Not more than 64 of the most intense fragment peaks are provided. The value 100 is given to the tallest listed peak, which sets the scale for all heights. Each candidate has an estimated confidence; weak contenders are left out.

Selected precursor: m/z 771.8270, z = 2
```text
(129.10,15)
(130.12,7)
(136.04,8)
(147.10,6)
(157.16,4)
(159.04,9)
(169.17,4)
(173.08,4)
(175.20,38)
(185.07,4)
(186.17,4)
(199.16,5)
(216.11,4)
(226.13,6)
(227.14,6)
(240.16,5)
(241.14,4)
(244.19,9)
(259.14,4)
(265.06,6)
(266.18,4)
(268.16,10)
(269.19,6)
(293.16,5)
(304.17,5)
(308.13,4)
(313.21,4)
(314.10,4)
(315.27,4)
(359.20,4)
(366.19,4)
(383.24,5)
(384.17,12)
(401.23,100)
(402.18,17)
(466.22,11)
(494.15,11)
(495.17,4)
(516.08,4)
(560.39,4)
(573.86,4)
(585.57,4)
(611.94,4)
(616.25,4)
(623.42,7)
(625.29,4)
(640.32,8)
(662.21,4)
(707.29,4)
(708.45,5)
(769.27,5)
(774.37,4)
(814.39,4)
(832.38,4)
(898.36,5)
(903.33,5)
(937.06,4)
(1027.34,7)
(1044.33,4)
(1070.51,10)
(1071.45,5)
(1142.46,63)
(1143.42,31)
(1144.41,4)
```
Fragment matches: 157.16 is y_1-H2O, 159.04 is imm. W, 175.20 is y_1, 240.16 is a_2, 268.16 is b_2, 304.17 is y_2, 308.13 is b_3-NH3, 383.24 is y_3-H2O, 384.17 is y_3-NH3, 401.23 is y_3, 402.18 is y_3 13C, 494.15 is b_4-NH3, 495.17 is b_4-NH3 13C, 623.42 is b_5-NH3, 640.32 is b_5, 769.27 is b_6, 774.37 is y_6, 898.36 is b_7, 903.33 is y_7, 1027.34 is b_8, 1142.46 is b_9, 1143.42 is b_9 13C
Call: [-17.0265]-QRGWEEEEDPER 99%
Modified residues: cyclisation to pyroglutamate on the N-terminus | Molecular formula: C64H91N19O26 | Calculated monoisotopic mass: 1541.6383 Da | Source protein: U4/U6.U5 tri-snRNP-associated protein 1 (Sart1, Q9Z315) | Taxon: Mus musculus | Order taken from the database: Q1-R2, G3-E5

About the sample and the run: Taxonomy: Mus musculus. The sample: material: spinal cord lysate; extract: SDS-PAGE gel slice, in-gel trypsin digest. The mass spectrometer used for acquisition was Orbitrap Fusion Lumos. Expect fragment mass errors of up to 0.5 m/z.